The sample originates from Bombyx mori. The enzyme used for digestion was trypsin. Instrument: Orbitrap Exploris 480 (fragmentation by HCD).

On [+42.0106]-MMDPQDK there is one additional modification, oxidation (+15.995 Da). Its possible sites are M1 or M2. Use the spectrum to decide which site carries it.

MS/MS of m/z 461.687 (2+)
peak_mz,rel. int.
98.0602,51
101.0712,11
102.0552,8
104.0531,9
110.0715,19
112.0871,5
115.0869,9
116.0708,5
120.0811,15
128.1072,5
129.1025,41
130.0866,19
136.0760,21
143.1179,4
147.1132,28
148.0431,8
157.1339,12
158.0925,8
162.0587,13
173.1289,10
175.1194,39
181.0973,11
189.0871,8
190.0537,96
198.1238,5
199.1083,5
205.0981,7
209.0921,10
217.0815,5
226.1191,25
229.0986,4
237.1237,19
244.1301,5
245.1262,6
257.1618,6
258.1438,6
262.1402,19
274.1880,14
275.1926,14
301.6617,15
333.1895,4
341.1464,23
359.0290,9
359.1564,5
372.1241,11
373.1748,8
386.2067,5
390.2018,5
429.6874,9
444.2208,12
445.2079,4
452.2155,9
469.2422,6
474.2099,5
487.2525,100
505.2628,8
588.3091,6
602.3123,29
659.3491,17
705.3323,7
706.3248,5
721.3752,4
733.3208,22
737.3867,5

The modification is located at M1, i.e. [+42.0106]-M[+15.9949]MDPQDK. Ion(s) b1 at 190.0537 and y6 at 733.3208: match for M1, no match for M2.

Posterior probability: 0.98
Fragment assignments:
y1: 147.11
y2: 262.14
y3: 390.20
y4: 487.25
y4(2+): 244.13
y6: 733.32
b1: 190.05
y1-H2O: 129.10
y1-NH3: 130.09
y3-NH3: 373.17
y4-H2O: 469.24
b3-CH4SO: 372.12
a1: 162.06
p-CH4SO(2+): 429.69
int. DPQ: 341.15
imm Q: 101.07
imm M: 104.05